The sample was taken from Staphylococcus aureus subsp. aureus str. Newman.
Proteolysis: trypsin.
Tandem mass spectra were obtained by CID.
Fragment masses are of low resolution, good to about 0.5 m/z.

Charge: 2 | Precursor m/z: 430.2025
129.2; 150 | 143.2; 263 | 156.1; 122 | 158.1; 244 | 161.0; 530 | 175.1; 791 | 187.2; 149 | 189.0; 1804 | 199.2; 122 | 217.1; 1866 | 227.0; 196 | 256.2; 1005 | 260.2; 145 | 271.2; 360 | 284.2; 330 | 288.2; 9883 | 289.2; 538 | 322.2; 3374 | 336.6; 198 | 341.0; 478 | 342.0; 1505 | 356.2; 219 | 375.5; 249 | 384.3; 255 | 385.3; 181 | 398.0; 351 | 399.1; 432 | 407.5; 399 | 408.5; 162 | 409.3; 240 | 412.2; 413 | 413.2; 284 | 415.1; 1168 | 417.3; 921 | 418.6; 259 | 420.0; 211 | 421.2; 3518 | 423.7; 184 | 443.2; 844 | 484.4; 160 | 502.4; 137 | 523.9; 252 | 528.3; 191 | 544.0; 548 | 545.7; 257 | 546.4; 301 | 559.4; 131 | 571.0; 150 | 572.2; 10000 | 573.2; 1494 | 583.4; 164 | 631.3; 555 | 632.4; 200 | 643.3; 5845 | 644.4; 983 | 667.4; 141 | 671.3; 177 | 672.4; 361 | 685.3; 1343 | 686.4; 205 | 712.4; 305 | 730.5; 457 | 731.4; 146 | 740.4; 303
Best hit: M[Oxidation]S[Dehydrated]PEEIR, probability 45%; or M[Oxidation]S[Dehydrated]PEELR, probability 45%
The I/L forms fit the peaks equally well.
Interpreted peaks under the best match:
129.2; 150 [none] | 143.2; 263 [none] | 156.1; 122 [none] | 158.1; 244 [y1-NH3+] | 161.0; 530 [none] | 175.1; 791 [y1+] | 187.2; 149 [none] | 189.0; 1804 [a2+] | 199.2; 122 [none] | 217.1; 1866 [b2+] | 227.0; 196 [none] | 256.2; 1005 [none] | 260.2; 145 [none] | 271.2; 360 [y2-NH3+] | 284.2; 330 [none] | 288.2; 9883 [y2+] | 289.2; 538 [none] | 322.2; 3374 [y5++] | 336.6; 198 [none] | 341.0; 478 [none] | 342.0; 1505 [none] | 356.2; 219 [none] | 375.5; 249 [none] | 384.3; 255 [none] | 385.3; 181 [none] | 398.0; 351 [none] | 399.1; 432 [none] | 407.5; 399 [none] | 408.5; 162 [none] | 409.3; 240 [none] | 412.2; 413 [none] | 413.2; 284 [none] | 415.1; 1168 [a4+] | 417.3; 921 [y3+] | 418.6; 259 [none] | 420.0; 211 [none] | 421.2; 3518 [precursor-H2O++] | 423.7; 184 [none] | 443.2; 844 [b4+] | 484.4; 160 [none] | 502.4; 137 [none] | 523.9; 252 [none] | 528.3; 191 [none] | 544.0; 548 [none] | 545.7; 257 [none] | 546.4; 301 [y4+] | 559.4; 131 [none] | 571.0; 150 [none] | 572.2; 10000 [b5+] | 573.2; 1494 [b5+ iso1] | 583.4; 164 [none] | 631.3; 555 [none] | 632.4; 200 [none] | 643.3; 5845 [y5+] | 644.4; 983 [y5+ iso1] | 667.4; 141 [none] | 671.3; 177 [none] | 672.4; 361 [none] | 685.3; 1343 [b6+] | 686.4; 205 [b6+ iso1] | 712.4; 305 [y6+] | 730.5; 457 [none] | 731.4; 146 [none] | 740.4; 303 [none]